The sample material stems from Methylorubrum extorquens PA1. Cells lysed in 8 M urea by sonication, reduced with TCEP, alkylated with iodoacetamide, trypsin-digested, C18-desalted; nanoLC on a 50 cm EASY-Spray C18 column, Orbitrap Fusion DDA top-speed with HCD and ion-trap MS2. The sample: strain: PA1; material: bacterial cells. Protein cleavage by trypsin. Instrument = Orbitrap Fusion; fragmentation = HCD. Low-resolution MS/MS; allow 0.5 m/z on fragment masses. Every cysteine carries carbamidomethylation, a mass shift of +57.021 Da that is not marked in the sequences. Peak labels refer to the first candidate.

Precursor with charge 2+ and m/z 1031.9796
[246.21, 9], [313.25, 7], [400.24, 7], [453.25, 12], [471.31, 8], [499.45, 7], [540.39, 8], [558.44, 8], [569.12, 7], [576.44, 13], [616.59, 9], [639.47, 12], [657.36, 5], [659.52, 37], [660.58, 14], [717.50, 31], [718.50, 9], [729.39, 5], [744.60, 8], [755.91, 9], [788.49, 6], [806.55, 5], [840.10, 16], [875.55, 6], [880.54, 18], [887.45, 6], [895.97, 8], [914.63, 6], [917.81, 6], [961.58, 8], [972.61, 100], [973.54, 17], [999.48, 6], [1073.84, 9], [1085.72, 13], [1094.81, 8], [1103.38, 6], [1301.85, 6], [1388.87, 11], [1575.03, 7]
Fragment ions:
y10 972.61
y7 717.50
y10 isotope 973.54
y11 1085.72
b7 576.44
y14 1388.87
y7 isotope 718.50
y2 246.21
b9-H2O or y15++ 744.60
b7-H2O 558.44
b6-H2O 471.31
b11-NH3 961.58
b4-H2O 313.25
b5-H2O 400.24
y16 1575.03
y13 1301.85
y9 875.55
y8 788.49
b8-H2O 657.36
Call: TAASSASVSSEIPSAGPSDDAR
ID confidence: 0.99
Other candidates: none found
Mods: none; Formula: C82H135N25O37; Share of listed intensity explained: 56%; Bond coverage: 10 of 21; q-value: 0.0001; Protein: Methyl-accepting chemotaxis sensory transducer (Mchl_2869, B7KQE4); Residues: 9-30; Neutral mass: 2061.945 Da; Order not fixed by the main ion series: T1-A6, S10-E11, G16-D20, A21-R22